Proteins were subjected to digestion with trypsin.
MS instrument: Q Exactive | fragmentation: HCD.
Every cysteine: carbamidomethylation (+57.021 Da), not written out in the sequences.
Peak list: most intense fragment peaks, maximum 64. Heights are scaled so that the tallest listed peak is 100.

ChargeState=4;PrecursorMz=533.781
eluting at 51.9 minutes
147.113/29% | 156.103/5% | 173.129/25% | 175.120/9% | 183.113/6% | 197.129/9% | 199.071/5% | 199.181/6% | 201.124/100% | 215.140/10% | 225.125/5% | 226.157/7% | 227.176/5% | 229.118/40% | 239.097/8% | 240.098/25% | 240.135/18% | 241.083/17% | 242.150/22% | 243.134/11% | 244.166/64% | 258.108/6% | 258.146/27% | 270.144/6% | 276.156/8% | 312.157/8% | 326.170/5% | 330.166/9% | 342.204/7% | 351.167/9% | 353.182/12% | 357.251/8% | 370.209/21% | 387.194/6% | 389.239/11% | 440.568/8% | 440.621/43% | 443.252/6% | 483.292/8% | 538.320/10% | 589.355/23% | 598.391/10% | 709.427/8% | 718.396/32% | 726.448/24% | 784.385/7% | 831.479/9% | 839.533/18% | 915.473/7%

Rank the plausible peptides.
1) EKEQLSSLQEELESLLEK, 0.99

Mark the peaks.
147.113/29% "y(1)" | 156.103/5% "unassigned" | 173.129/25% "unassigned" | 175.120/9% "unassigned" | 183.113/6% "unassigned" | 197.129/9% "unassigned" | 199.071/5% "unassigned" | 199.181/6% "unassigned" | 201.124/100% "unassigned" | 215.140/10% "unassigned" | 225.125/5% "unassigned" | 226.157/7% "unassigned" | 227.176/5% "unassigned" | 229.118/40% "unassigned" | 239.097/8% "unassigned" | 240.098/25% "unassigned" | 240.135/18% "b(2)-H2O" | 241.083/17% "unassigned" | 242.150/22% "unassigned" | 243.134/11% "unassigned" | 244.166/64% "unassigned" | 258.108/6% "unassigned" | 258.146/27% "b(2)" | 270.144/6% "unassigned" | 276.156/8% "y(2)" | 312.157/8% "LES-H2O internal" | 326.170/5% "unassigned" | 330.166/9% "LES internal" | 342.204/7% "unassigned" | 351.167/9% "unassigned" | 353.182/12% "unassigned" | 357.251/8% "unassigned" | 370.209/21% "unassigned" | 387.194/6% "b(3)" | 389.239/11% "y(3)" | 440.568/8% "unassigned" | 440.621/43% "unassigned" | 443.252/6% "LESL internal" | 483.292/8% "unassigned" | 538.320/10% "unassigned" | 589.355/23% "y(5)" | 598.391/10% "unassigned" | 709.427/8% "unassigned" | 718.396/32% "y(6)" | 726.448/24% "unassigned" | 784.385/7% "b(7)-H2O" | 831.479/9% "y(7)" | 839.533/18% "unassigned" | 915.473/7% "b(8)"

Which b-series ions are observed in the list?
b2, b3 and b8.